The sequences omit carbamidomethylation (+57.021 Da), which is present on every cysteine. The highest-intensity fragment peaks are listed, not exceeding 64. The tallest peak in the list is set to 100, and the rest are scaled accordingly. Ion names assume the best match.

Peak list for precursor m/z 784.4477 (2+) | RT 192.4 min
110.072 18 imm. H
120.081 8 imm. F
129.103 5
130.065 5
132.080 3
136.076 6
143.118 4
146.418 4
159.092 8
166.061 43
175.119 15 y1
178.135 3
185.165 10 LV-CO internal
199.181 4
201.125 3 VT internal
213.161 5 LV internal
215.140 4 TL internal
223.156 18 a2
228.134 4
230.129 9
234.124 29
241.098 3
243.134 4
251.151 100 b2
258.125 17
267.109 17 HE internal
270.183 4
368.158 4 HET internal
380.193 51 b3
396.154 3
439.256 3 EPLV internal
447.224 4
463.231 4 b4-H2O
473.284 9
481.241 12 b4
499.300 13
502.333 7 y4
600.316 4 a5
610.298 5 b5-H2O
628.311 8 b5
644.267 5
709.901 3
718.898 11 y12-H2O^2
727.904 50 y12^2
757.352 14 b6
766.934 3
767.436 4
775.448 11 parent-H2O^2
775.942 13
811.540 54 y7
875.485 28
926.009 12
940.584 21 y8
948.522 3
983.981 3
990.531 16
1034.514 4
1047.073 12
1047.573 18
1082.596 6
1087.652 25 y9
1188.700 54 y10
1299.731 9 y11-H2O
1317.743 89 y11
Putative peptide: IHETFEPLVTLLR, 99%
Calculated mass: 1566.8770 Da
Bond coverage: 8 of 12
Residues the ladder does not order: P7-V9, T10-L12

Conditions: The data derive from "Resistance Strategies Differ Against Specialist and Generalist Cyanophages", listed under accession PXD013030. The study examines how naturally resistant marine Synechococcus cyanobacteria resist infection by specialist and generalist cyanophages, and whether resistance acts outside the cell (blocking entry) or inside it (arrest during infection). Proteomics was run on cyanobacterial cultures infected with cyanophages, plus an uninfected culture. The sample: organism: Synechococcus; treatment: cyanophage infection. Peptides were produced with trypsin as the protease. Spectra were acquired by HCD fragmentation; the instrument was Q Exactive.